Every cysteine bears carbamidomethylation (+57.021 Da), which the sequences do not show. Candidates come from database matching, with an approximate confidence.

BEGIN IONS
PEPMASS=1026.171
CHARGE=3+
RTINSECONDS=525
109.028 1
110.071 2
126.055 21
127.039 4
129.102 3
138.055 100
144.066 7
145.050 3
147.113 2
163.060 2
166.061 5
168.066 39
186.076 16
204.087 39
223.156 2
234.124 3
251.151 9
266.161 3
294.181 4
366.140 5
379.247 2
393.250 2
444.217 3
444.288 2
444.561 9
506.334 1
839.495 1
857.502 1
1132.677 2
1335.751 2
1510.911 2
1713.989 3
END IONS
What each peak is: y1 +K 147.11, y2 +F 294.18, y3 +V 393.25, y4 +L 506.33, y10 1132.68, b2 +IH 251.15, b3 +K 379.25, y1-H2O 129.10, a2 223.16, ox HexNAc fragment 138.06, ox HexNAc fragment 144.07, ox HexNAc-2H2O 168.07, ox HexNAc-H2O 186.08, ox HexNAc 204.09, ox HexHexNAc 366.14, Y1^2+ 857.50, Y0 1510.91, Y1 1713.99, HK internal 266.16, immonium H 110.07
Top candidate: IHKPNKTSVLVFK plus an N-glycan near 1566 Da; its composition is open [high]

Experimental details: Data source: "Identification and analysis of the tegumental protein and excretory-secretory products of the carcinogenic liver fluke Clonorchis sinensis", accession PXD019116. The study covers Rattus norvegicus and Clonorchis sinensis. Recorded for this sample: time: adult stage. Digest: trypsin. The data come from LTQ Orbitrap Elite.